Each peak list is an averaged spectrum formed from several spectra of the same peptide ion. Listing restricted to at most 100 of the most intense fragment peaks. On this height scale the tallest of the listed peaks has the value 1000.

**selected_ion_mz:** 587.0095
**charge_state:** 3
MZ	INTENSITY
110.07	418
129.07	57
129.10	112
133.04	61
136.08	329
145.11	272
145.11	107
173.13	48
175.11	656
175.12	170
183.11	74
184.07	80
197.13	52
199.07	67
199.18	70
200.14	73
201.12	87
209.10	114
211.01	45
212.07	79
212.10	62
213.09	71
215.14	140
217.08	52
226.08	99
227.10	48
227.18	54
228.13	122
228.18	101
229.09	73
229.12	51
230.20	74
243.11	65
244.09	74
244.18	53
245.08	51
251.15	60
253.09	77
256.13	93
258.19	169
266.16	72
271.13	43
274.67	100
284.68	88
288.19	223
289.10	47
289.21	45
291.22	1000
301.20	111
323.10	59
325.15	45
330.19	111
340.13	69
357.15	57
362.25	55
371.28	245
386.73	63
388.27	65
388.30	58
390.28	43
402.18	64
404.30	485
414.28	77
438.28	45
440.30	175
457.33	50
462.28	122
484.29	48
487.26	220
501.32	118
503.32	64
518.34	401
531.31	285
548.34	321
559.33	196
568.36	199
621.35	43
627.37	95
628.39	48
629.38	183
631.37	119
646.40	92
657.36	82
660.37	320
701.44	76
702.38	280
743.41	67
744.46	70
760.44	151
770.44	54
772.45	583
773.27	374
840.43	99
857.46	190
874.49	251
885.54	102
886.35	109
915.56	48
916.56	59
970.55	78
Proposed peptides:
1) [iTRAQ4plex]-ILC[Carbamidomethyl]QLLNNQNLK[iTRAQ4plex]: high
Modifications: an iTRAQ 4-plex tag on the N-terminus, carbamidomethylation on C3 and an iTRAQ 4-plex tag on K12; Calculated monoisotopic mass: 1758.0066 Da
Fragment annotation: Imm-C(cam) 133.04 | intact tag 145.11 | a1 230.20 | b1 258.19 | y1 291.22 | internal-NNQ 357.15 | b2 371.28 | internal-LC[Carbamidomethyl]Q 402.18 | y2 404.30 | y3-NH3 501.32 | a3 503.32 | y3 518.34 | b3 531.31 | y4-H2O 628.39 | y4-NH3 629.38 | y4 646.40 | y5-NH3 743.41 | a5 744.46 | y5 760.44 | b5 772.45 | y6-NH3 857.46 | y6 874.49 | b6 885.54 | y7-NH3 970.55

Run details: The material is from Plasmodium falciparum. Fragmentation was done with HCD.